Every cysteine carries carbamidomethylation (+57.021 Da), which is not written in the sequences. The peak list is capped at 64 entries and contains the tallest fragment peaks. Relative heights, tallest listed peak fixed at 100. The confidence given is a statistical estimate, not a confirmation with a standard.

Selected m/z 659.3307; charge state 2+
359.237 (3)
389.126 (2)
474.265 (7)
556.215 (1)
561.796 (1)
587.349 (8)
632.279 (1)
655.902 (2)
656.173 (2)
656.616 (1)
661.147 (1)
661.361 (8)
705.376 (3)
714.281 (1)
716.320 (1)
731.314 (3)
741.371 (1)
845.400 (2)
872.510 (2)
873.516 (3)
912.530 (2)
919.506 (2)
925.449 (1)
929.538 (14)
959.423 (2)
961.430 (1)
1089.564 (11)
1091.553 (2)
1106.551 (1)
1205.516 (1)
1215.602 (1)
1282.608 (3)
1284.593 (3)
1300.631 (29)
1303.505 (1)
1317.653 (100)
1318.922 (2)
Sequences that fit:
1. NNCGK(+86.04)ALDIAR (prob. 0.90)
Modifications: hydroxyisobutyrylation on K5 | Theoretical neutral mass: 1316.6507 Da | Intensity explained: 67% | Bond coverage: 6 of 10 | Measured neutral mass: 1316.647 Da | Residues the ladder does not order: K5-A6, I9-R11
Peak labels:
359.237 (3) y3
389.126 (2) b3
474.265 (7) y4
556.215 (1) none
561.796 (1) none
587.349 (8) y5
632.279 (1) none
655.902 (2) none
656.173 (2) none
656.616 (1) none
661.147 (1) none
661.361 (8) none
705.376 (3) none
714.281 (1) b6-NH3
716.320 (1) none
731.314 (3) b6
741.371 (1) none
845.400 (2) none
872.510 (2) y7
873.516 (3) none
912.530 (2) y8-NH3
919.506 (2) none
925.449 (1) none
929.538 (14) y8
959.423 (2) b8
961.430 (1) none
1089.564 (11) y9
1091.553 (2) none
1106.551 (1) none
1205.516 (1) none
1215.602 (1) none
1282.608 (3) none
1284.593 (3) none
1300.631 (29) none
1303.505 (1) none
1317.653 (100) p
1318.922 (2) none

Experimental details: Sample origin: Mus musculus. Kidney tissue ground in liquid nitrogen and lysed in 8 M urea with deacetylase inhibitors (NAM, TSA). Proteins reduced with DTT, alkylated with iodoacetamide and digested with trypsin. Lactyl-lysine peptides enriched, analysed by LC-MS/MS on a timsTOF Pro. Recorded for this sample: material: kidney. Digested with trypsin. Instrument | timsTOF Pro. These are deconvoluted peaks, so an ion of higher charge, the precursor included, can appear at its 1+ m/z.